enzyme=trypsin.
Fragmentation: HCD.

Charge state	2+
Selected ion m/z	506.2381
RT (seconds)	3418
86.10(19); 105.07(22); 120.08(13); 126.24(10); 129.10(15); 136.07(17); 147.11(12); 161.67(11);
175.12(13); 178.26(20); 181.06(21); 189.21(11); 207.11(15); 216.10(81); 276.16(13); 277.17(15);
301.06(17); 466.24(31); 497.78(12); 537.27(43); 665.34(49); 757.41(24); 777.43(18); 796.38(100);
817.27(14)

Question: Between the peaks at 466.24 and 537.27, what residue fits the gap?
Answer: The interval measures 71.03 and matches alanine (A), residue mass 71.04.

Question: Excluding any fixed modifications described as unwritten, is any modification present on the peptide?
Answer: Modifications to report: none.

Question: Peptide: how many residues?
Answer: 9 residues long.

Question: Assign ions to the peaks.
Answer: 175.12 is y(1) +R | 466.24 is y(4) +GFS | 537.27 is y(5) +A | 665.34 is y(6) +Q | 796.38 is y(7) +M | 216.10 is b(2) +SQ | 120.08 is F immonium

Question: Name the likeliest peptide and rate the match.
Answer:
1. SQMQAGFSR - 99%

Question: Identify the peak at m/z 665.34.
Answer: The peak at m/z 665.34 is assigned to y(6), which represents the last 6 residues (QAGFSR), charge 1+.

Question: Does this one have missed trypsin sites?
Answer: Missed sites: 0.

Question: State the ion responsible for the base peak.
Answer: The identity of the m/z 796.38 peak is y(7): the last 7 residues (MQAGFSR), charge 1+.

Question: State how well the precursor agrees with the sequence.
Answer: The theoretical m/z is 506.2375, which gives an error of +1.3 ppm.